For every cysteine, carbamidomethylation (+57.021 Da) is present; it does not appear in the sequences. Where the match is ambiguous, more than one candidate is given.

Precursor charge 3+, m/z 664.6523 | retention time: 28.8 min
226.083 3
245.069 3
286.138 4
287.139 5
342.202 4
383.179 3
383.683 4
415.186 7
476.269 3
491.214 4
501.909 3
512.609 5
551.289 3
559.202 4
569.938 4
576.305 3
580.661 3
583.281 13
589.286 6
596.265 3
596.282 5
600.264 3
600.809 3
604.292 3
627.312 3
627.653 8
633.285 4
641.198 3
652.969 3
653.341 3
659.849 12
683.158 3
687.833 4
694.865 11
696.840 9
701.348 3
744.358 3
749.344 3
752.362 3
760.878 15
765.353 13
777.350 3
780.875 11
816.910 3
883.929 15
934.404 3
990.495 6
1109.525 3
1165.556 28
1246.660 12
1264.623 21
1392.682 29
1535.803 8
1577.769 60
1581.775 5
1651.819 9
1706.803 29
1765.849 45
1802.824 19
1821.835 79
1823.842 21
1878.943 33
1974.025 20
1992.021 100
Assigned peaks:
| m/z | ion |
|---|---|
| 1165.556 | y9 |
| 583.281 | y9 2+ |
| 1264.623 | y10 |
| 1392.682 | y11 |
| 696.840 | y11 2+ |
| 760.878 | y12 2+ |
| 1577.769 | y13 |
| 1706.803 | y14 |
| 1821.835 | y15 |
| 286.138 | b3 |
| 415.186 | b4 |
| 600.264 | b6 |
| 687.833 | y11-H2O 2+ |
| 752.362 | y12-NH3 2+ |
| 780.875 | y13-NH3 2+ |
Sequences that fit:
1. GLN(+0.98)EGQQVGYELEQDRR (confidence 0.85)
Elemental formula: C82H130N26O32; Precursor error: +0.3 ppm; Intensity explained: 41%; Bond coverage: 7 of 16; Stretches of unproven order: G1-L2, G9-R17

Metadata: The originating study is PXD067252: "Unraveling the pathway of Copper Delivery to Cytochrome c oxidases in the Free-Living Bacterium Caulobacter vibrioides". Taxon: Caulobacter vibrioides NA1000. Experimental condition: strain: NA1000; material: whole cells. Digested with trypsin. For these measurements the instrument was timsTOF Pro.